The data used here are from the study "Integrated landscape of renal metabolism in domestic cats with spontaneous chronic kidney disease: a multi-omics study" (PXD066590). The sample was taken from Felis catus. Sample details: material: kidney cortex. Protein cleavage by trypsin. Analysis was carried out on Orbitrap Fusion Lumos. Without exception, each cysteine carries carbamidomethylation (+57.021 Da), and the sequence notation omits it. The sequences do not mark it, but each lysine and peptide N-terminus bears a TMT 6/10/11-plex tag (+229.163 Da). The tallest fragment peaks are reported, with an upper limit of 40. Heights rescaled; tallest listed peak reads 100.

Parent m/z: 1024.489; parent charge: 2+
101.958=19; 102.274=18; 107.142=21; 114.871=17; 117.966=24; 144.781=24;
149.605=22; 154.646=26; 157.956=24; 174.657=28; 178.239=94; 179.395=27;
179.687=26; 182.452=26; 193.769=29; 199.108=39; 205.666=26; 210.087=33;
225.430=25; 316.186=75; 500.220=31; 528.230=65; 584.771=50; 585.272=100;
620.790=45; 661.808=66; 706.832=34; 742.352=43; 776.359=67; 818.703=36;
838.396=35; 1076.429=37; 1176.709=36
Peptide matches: {"DQNNHCGIATAASYPTV": 0.60}
Interpreted peaks: 316.186 is y3, 838.396 is b5, 584.771 is b8++, 661.808 is b10-H2O++, 776.359 is b13-H2O++